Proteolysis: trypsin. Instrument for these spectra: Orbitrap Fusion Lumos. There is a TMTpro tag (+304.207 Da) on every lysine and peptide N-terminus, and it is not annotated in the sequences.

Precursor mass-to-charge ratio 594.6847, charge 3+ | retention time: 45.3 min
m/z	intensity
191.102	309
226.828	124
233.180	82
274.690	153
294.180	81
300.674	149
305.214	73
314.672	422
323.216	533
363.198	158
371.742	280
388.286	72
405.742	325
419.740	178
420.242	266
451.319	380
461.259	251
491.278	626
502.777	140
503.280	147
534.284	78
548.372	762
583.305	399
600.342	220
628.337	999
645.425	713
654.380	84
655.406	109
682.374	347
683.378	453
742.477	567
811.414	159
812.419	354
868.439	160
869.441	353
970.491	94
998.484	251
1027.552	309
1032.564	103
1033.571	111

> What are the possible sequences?
ADHPLTTPPPK (0.98)

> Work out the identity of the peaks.
274.690 y(2)++
305.214 whole tag
314.672 b(3)++
323.216 y(3)++
363.198 b(4)++
371.742 y(4)++
419.740 b(5)++
451.319 y(1)
461.259 b(6)-H2O++
491.278 b(2)
548.372 y(2)
600.342 a(3)
628.337 b(3)
645.425 y(3)
742.477 y(4)

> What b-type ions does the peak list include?
b2, b3, b4 and b5.

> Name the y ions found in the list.
y1, y2, y3 and y4.

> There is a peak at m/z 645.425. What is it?
m/z 645.425 is due to y(3), that is, the last 3 residues (PPK), charge 1+.